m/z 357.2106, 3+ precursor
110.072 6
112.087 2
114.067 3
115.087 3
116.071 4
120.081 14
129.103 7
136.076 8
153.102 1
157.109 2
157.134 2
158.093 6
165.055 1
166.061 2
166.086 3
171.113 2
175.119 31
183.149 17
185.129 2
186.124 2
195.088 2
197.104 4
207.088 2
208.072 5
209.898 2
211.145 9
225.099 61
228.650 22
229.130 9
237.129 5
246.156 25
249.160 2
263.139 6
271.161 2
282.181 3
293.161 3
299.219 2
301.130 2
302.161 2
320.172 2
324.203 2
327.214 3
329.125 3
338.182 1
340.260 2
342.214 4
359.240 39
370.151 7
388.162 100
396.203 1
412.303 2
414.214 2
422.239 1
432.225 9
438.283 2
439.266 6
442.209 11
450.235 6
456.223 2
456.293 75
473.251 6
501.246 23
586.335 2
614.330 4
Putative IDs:
1. SHYLLPLAR	99%
Molecular formula: C50H80N14O12; Calculated mass: 1068.6080 Da; Matched intensity: 80%; Cleavages seen: 7 of 8; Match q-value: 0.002; Precursor neutral mass: 1068.610 Da; Specificity: one end was not made by the enzyme
Peak labels: 388.16 -> b3, 456.29 -> y4, 225.10 -> b2, 359.24 -> y3, 175.12 -> y1, 246.16 -> y2, 501.25 -> b4, 228.65 -> y4^2, 183.15 -> int(LP-CO), 211.15 -> int(LP), 229.13 -> y2-NH3, 136.08 -> Imm-Y, 370.15 -> b3-H2O, 439.27 -> y4-NH3, 158.09 -> y1-NH3, 473.25 -> a4, 110.07 -> Imm-H, 342.21 -> y3-NH3, 614.33 -> b5, 197.10 -> a2, 282.18 -> int(PLA), 112.09 -> Imm-R-NH3, 185.13 -> int(LA), 414.21 -> int(HYL), 301.13 -> int(HY), 438.28 -> y4-H2O, 157.13 -> int(LA-CO), 207.09 -> b2-H2O, 586.34 -> a5, 157.11 -> y1-H2O

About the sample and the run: Organism: Macrostomum lignano. Enzyme: Lys-N. Measured on Q Exactive (HCD).